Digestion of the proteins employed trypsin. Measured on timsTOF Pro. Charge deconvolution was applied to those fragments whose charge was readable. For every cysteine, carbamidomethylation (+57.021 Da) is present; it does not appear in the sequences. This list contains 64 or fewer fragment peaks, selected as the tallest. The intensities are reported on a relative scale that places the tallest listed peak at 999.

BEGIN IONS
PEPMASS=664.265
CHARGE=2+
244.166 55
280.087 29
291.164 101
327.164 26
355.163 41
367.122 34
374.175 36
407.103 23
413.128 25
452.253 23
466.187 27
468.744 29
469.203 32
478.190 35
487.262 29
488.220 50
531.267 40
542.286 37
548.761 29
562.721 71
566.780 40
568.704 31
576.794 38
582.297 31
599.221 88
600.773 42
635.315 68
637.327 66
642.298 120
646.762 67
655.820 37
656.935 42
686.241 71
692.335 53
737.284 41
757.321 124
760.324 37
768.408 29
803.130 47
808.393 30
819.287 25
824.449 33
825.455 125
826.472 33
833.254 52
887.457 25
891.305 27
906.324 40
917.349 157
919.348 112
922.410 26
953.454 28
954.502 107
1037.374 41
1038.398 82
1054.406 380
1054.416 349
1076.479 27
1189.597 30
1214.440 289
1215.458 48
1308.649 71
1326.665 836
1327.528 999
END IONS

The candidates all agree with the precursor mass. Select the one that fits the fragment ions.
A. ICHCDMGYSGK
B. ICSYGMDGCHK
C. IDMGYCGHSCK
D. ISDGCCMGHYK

A, ICHCDMGYSGK. For the b and y ions, the match counts are 8 for A, 2 for B, 1 for C and 2 for D.

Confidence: 0.99
Peak assignments: y3 at 291.16; int. CDM at 407.10; int. HCD at 413.13; y10-NH3²⁺ at 599.22; y6 at 642.30; b5 at 686.24; y7 at 757.32; y8 at 917.35; b8 at 1037.37; y9 at 1054.41; y10 at 1214.44; precursor at 1327.53